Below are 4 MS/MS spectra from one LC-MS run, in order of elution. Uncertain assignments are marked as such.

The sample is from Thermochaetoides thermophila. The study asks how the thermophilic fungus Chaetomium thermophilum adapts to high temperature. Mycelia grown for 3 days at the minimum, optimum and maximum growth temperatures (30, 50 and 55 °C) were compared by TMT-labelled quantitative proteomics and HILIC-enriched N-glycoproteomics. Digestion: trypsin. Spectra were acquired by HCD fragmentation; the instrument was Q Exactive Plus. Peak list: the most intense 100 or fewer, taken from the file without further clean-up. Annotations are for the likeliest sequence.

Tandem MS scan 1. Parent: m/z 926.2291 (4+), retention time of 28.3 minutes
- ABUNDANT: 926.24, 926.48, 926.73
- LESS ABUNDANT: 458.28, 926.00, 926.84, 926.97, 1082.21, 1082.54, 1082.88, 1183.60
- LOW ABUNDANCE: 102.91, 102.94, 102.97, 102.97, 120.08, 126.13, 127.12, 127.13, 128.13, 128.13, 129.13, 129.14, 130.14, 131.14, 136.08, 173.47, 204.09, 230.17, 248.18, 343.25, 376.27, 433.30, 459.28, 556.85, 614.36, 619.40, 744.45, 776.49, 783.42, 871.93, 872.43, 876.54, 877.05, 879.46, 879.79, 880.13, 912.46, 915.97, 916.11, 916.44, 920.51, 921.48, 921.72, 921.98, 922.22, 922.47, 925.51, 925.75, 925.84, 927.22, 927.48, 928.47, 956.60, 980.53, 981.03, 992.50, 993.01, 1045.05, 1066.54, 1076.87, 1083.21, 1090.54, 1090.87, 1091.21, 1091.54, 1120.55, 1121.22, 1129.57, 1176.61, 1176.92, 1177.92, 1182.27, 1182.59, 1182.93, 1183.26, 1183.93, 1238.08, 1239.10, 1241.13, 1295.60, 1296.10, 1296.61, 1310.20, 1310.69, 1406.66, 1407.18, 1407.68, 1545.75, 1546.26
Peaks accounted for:
376.27: y1
433.30: y2
956.60: y7
556.85: y8^2+
614.36: y9^2+
980.53: y14^2+
1045.05: y15^2+
879.46: y19^3+
1082.21: y25^3+
1120.55: y26^3+
343.25: b1
458.28: b2
783.42: b5
1066.54: b8
871.93: b13^2+
928.47: b14^2+
992.50: b15^2+
1238.08: b18^2+
1295.60: b19^2+
916.11: b20^3+
1090.54: b25^3+
921.72: precursor-18^4+
921.98: precursor-17^4+
136.08: imm(Y)
230.17: intact tag
126.13: reporter ion
127.12: reporter ion
127.13: reporter ion
128.13: reporter ion
128.13: reporter ion
129.13: reporter ion
129.14: reporter ion
130.14: reporter ion
131.14: reporter ion
459.28: b2 isotope
872.43: b13^2+ isotope
879.79: y19^3+ isotope
880.13: y19^3+ 2nd isotope
916.44: b20^3+ isotope
922.22: precursor-17^4+ isotope
922.47: precursor-17^4+ 2nd isotope
981.03: y14^2+ isotope
993.01: b15^2+ isotope
1082.54: y25^3+ isotope
1082.88: y25^3+ 2nd isotope
1083.21: y25^3+ 3rd isotope
1090.87: b25^3+ isotope
1091.21: b25^3+ 2nd isotope
1091.54: b25^3+ 3rd isotope
1296.10: b19^2+ isotope
1296.61: b19^2+ 2nd isotope
Likeliest peptide: [TMT6plex]-LDPNNPADREYVELQWSW[Dioxidation]DRPLVVDGK[TMT6plex]
How sure: 0.60
Other possibilities: [TMT6plex]-LDPNNPADREYVELQW[Dioxidation]SWDRPLVVDGK[TMT6plex] - 0.25
Same sequence; the site is what is uncertain.

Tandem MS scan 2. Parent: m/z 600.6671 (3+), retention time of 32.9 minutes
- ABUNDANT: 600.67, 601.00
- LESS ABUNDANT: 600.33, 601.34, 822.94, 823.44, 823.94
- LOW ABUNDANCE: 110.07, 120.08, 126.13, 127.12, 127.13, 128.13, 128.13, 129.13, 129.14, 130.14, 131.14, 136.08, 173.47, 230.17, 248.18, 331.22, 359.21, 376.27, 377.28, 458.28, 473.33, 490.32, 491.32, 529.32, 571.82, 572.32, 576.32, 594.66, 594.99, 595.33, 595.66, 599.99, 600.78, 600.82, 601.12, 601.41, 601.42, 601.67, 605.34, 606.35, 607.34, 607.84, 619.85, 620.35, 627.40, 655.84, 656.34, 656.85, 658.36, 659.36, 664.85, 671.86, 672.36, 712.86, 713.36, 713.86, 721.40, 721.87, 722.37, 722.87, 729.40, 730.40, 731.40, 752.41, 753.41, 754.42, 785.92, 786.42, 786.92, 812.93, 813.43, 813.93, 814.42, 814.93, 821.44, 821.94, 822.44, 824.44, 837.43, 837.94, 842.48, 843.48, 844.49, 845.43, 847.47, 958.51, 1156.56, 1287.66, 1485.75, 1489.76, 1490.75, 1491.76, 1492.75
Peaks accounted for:
376.27: y1
490.32: y2
845.43: y5
958.51: y6
571.82: y8^2+
671.86: y10^2+
721.40: y11^2+
359.21: b1
458.28: b2
529.32: b3
658.36: b4
729.40: b5
842.48: b6
331.22: a1
594.66: precursor-18^3+
600.67: precursor^3+
120.08: imm(F)
230.17: intact tag
126.13: reporter ion
127.12: reporter ion
127.13: reporter ion
128.13: reporter ion
128.13: reporter ion
129.13: reporter ion
129.14: reporter ion
130.14: reporter ion
131.14: reporter ion
377.28: y1 isotope
491.32: y2 isotope
572.32: y8^2+ isotope
594.99: precursor-18^3+ isotope
595.33: precursor-18^3+ 2nd isotope
601.00: precursor^3+ isotope
601.34: precursor^3+ 2nd isotope
601.67: precursor^3+ 3rd isotope
659.36: b4 isotope
672.36: y10^2+ isotope
730.40: b5 isotope
731.40: b5 2nd isotope
Likeliest peptide: [TMT6plex]-EVAEALLAFDNK[TMT6plex] with a sodium ion in place of a proton (+21.982 Da) (unlocalised)
How sure: 0.90
Other possibilities: n/a

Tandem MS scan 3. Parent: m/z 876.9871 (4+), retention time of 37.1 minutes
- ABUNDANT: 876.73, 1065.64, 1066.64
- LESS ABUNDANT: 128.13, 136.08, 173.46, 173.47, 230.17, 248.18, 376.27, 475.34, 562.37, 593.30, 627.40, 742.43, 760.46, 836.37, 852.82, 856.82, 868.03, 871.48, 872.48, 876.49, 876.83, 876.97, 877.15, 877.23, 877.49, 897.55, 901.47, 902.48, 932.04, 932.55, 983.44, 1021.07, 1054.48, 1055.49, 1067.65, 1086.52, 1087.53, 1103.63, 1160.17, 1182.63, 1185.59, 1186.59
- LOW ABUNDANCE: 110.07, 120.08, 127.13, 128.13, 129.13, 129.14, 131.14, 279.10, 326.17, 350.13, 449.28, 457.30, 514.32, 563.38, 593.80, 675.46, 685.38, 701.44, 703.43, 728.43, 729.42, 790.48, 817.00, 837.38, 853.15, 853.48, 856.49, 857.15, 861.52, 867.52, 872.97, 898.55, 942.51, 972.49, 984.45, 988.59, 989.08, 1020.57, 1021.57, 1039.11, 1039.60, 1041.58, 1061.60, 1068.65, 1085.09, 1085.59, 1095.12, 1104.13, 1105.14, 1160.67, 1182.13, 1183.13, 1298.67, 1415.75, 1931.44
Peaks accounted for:
376.27: y1
475.34: y2
562.37: y3
675.46: y4
790.48: y5
861.52: y6
932.55: y7
1061.60: y8
760.46: y10^2+
817.00: y11^2+
867.52: y12^2+
932.04: y13^2+
988.59: y14^2+
1039.11: y15^2+
1103.63: y16^2+
1160.17: y17^2+
514.32: b3
627.40: b4
742.43: b5
972.49: b7
1086.52: b8
1185.59: b9
1298.67: b10
1095.12: y16-17^2+
872.48: precursor-17^4+
701.44: ETLK[TMT6plex] internal
230.17: intact tag
127.13: reporter ion
128.13: reporter ion
128.13: reporter ion
129.13: reporter ion
129.14: reporter ion
131.14: reporter ion
563.38: y3 isotope
868.03: y12^2+ isotope
1039.60: y15^2+ isotope
1087.53: b8 isotope
1104.13: y16^2+ isotope
1160.67: y17^2+ isotope
1186.59: b9 isotope
Likeliest peptide: [TMT6plex]-GNILDDDNVIETLETLK[TMT6plex]TEAADISVK[TMT6plex] with an M+1 precursor
How sure: 0.99
Other possibilities: n/a
Mods: a TMT 6/10/11-plex tag on the N-terminus, a TMT 6/10/11-plex tag on K17 and a TMT 6/10/11-plex tag on K26 | Share of listed intensity explained: 33% | Cleavages seen: 21 of 25 | Order taken from the database: G1-I3, K17-T18

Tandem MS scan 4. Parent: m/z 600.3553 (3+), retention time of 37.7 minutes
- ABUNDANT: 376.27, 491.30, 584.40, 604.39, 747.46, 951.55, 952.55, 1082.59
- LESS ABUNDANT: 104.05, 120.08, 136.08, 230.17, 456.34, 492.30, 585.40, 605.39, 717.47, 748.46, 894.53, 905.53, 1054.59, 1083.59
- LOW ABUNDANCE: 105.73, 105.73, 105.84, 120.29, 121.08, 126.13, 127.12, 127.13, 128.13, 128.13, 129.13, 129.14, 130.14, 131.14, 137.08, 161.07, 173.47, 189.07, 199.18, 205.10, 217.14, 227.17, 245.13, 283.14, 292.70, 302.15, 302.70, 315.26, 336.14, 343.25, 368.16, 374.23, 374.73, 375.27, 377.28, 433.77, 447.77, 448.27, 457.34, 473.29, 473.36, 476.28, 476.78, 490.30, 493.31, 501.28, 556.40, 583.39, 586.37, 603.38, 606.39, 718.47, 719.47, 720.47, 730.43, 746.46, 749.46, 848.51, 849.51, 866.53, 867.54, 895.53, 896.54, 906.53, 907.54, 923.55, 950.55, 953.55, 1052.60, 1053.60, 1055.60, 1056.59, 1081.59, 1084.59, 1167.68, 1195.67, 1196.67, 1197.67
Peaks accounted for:
376.27: y1
491.30: y2
604.39: y3
302.70: y3^2+
717.47: y4
848.51: y5
905.53: y6
1052.60: y7
343.25: b1
456.34: b2
584.40: b3
747.46: b4
894.53: b5
951.55: b6
1082.59: b7
1195.67: b8
473.29: y2-18
586.37: y3-18
730.43: b4-17
315.26: a1
556.40: a3
719.47: a4
866.53: a5
923.55: a6
1054.59: a7
1167.68: a8
161.07: GM-28 internal
189.07: GM internal
199.18: LL-28 internal
205.10: FG internal
217.14: ML-28 internal
227.17: LL internal
245.13: ML internal
302.15: GML internal
336.14: FGM internal
368.16: YFG internal
104.05: imm(M)
120.08: imm(F)
136.08: imm(Y)
230.17: intact tag
126.13: reporter ion
127.12: reporter ion
127.13: reporter ion
128.13: reporter ion
128.13: reporter ion
129.13: reporter ion
129.14: reporter ion
130.14: reporter ion
131.14: reporter ion
121.08: imm(F) isotope
137.08: imm(Y) isotope
377.28: y1 isotope
457.34: b2 isotope
492.30: y2 isotope
493.31: y2 2nd isotope
585.40: b3 isotope
605.39: y3 isotope
606.39: y3 2nd isotope
718.47: y4 isotope
720.47: a4 isotope
748.46: b4 isotope
749.46: b4 2nd isotope
849.51: y5 isotope
867.54: a5 isotope
895.53: b5 isotope
896.54: b5 2nd isotope
906.53: y6 isotope
907.54: y6 2nd isotope
952.55: b6 isotope
953.55: b6 2nd isotope
1053.60: y7 isotope
1055.60: a7 isotope
1056.59: a7 2nd isotope
1083.59: b7 isotope
1084.59: b7 2nd isotope
1196.67: b8 isotope
1197.67: b8 2nd isotope
Likeliest peptide: [TMT6plex]-ILQYFGMLLDK[TMT6plex]
How sure: 0.99
Other possibilities: n/a
Mods: a TMT 6/10/11-plex tag on the N-terminus and a TMT 6/10/11-plex tag on K11 | Share of listed intensity explained: 93% | Cleavages seen: 10 of 10 | Specificity: one end was not made by the enzyme | Order taken from the database: none